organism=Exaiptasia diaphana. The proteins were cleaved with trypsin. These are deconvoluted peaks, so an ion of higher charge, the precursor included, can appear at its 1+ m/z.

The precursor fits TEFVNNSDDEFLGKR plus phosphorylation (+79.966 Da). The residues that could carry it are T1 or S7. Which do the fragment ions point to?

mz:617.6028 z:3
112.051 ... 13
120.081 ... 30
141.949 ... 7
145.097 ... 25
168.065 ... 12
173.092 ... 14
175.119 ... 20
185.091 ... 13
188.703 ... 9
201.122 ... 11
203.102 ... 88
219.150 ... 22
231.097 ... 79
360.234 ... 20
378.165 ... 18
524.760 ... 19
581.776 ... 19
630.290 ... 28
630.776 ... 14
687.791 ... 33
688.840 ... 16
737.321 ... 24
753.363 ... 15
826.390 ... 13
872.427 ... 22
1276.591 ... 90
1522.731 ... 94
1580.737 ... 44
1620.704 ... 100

TEFVNNS[Phospho]DDEFLGKR, modified at S7. Putting the modification on S7 matches b2 at 231.097, y11++ at 687.791 and y13 at 1620.704; putting it on T1 does not.

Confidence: 99%
Explained peaks: imm. F 120.081, y1 175.119, a2 203.102, b2 231.097, y3 360.234, b3 378.165, y9-H3PO4++ 524.760, y10-H3PO4++ 581.776, y11++ 687.791, y12++ 737.321, y14-H3PO4++ 826.390, y11-H3PO4 1276.591, y13-H3PO4 1522.731, y13 1620.704